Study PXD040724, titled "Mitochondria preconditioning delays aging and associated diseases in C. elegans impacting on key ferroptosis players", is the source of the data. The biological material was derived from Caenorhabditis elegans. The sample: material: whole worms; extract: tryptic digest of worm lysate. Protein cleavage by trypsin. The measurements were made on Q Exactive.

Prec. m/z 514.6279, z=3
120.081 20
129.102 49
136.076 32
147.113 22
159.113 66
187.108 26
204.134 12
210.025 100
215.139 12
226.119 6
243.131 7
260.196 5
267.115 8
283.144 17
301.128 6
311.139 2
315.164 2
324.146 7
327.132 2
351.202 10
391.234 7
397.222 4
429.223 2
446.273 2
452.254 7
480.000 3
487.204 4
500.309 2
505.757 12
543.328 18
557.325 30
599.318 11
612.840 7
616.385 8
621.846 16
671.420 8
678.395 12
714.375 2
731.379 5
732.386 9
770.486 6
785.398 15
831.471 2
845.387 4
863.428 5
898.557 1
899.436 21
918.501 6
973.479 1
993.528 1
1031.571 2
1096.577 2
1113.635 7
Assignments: [(159.113, "a2"), (129.102, "y1-H2O"), (557.325, "y10²⁺"), (187.108, "b2"), (147.113, "y1"), (543.328, "y4"), (621.846, "y11²⁺"), (678.395, "y12²⁺"), (671.420, "y5"), (612.840, "y11-H2O²⁺"), (1113.635, "y10"), (770.486, "y6"), (260.196, "y2"), (397.222, "internal PWL"), (500.309, "y8²⁺"), (446.273, "y3"), (898.557, "y7")]
Peptide call: SVLEGGTQVKPWLK, near certain
PTMs: none
Calculated monoisotopic mass: 1540.8613 Da
Precursor error: +0.4 ppm
Neutral mass: 1540.862 Da